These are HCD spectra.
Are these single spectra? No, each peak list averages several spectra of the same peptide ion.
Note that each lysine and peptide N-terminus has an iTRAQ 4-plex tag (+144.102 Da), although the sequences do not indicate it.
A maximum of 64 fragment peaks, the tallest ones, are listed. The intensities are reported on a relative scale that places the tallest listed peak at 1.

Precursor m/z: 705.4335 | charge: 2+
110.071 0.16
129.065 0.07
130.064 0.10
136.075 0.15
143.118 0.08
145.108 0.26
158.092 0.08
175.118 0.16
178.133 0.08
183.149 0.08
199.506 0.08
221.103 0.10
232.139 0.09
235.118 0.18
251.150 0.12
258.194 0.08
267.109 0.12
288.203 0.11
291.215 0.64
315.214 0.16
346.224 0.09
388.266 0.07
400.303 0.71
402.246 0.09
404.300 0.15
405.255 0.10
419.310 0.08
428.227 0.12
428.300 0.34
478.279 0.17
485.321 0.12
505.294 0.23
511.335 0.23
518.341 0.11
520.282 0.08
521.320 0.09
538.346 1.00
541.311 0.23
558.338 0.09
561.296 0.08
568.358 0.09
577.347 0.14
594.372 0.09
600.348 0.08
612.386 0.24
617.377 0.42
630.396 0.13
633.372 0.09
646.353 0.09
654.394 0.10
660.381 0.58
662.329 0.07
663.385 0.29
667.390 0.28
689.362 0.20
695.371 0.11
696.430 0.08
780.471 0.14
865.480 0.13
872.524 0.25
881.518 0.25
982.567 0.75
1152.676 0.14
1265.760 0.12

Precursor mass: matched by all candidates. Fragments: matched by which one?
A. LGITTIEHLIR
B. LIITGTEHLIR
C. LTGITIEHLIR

(A)

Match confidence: firm
Peak labels: 110.071 = imm H, 145.108 = cleaved tag, 158.092 = y1-NH3, 175.118 = y1, 251.150 = HL internal, 258.194 = b1, 267.109 = EH internal, 288.203 = y2, 315.214 = b2, 400.303 = a3, 428.300 = b3, 505.294 = b8^2, 511.335 = b4-H2O, 521.320 = y4-NH3, 538.346 = y4, 612.386 = b5-H2O, 630.396 = b5, 667.390 = y5, 696.430 = p-H2O^2, 780.471 = y6, 872.524 = b7, 881.518 = y7, 982.567 = y8, 1152.676 = y10